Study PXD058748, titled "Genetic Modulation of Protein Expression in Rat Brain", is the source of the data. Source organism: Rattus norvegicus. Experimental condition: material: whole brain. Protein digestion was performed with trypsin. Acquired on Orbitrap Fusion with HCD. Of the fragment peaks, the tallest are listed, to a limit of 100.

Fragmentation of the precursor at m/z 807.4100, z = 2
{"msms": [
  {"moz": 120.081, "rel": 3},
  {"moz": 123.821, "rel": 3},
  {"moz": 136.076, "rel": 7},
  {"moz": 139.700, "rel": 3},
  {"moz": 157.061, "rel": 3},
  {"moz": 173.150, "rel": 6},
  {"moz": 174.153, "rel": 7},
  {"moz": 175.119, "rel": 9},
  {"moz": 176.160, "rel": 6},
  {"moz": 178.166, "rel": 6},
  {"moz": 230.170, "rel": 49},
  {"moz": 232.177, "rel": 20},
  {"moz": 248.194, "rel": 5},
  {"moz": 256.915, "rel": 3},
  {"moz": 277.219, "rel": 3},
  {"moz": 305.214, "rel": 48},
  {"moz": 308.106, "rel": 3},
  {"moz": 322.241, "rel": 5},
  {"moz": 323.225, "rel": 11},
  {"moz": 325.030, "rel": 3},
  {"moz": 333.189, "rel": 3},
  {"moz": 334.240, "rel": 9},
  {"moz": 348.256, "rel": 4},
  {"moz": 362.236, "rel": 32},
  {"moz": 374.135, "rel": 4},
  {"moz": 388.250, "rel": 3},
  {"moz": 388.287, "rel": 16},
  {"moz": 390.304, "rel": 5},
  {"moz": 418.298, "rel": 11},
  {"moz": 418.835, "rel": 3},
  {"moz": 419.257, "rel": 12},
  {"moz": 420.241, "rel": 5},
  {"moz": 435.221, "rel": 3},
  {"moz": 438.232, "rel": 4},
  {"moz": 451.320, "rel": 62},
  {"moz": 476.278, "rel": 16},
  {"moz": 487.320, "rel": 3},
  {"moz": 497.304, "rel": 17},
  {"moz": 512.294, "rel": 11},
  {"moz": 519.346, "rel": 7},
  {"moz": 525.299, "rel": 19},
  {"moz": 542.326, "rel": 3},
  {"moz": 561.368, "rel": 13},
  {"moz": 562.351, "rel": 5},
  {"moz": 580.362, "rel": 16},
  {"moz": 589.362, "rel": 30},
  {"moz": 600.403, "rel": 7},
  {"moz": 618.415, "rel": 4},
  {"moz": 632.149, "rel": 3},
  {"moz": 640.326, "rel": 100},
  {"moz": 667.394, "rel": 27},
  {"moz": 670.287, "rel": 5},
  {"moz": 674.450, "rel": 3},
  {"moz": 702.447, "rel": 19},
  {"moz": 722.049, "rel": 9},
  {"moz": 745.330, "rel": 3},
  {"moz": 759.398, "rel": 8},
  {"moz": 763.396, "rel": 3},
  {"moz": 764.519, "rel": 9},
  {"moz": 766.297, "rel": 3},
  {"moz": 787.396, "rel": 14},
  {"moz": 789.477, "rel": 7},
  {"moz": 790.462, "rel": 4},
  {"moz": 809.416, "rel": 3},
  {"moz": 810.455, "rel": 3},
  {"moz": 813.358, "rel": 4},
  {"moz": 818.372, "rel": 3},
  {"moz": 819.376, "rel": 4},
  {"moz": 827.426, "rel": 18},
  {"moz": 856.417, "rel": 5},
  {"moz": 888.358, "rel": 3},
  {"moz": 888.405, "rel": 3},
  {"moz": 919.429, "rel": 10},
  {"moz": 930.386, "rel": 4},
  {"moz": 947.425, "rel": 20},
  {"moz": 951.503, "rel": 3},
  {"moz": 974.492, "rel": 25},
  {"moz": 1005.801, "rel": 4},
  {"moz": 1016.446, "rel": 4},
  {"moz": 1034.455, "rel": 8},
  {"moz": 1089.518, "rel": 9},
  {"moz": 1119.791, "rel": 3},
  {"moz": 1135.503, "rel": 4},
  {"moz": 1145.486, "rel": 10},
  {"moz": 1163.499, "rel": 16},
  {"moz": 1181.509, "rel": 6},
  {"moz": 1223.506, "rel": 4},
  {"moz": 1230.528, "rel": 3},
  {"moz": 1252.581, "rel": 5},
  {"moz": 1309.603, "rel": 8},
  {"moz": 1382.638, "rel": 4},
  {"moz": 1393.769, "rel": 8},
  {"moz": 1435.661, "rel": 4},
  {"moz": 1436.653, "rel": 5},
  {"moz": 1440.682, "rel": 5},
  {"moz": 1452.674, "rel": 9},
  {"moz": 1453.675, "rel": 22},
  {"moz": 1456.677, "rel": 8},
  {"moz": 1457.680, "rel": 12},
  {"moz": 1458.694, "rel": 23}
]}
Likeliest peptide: [TMTpro]-GYDFC[Carbamidomethyl]SEK[TMTpro]
P(correct): 99%
Alternative assignments: none found
Modifications: a TMTpro tag on the N-terminus, carbamidomethylation on C5 and a TMTpro tag on K8
Monoisotopic mass: 1612.8052 Da
Precursor error: +0.1 ppm
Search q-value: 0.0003
Neutral mass: 1612.805 Da
Residues whose order the peaks leave open: none
Peak assignments:
imm F 120.081
imm Y 136.076
cleaved tag 305.214
internal-FC[Carbamidomethyl] 308.106
a1 334.240
b1 362.236
y1 451.320
a2 497.304
b2 525.299
y2-H2O 562.351
y2 580.362
b3 640.326
y3 667.394
a4 759.398
b4 787.396
y4-H2O 809.416
y4 827.426
a5 919.429
b5 947.425
y5 974.492
b6-H2O 1016.446
b6 1034.455
y6 1089.518
a7 1135.503
b7-H2O 1145.486
b7 1163.499
y7 1252.581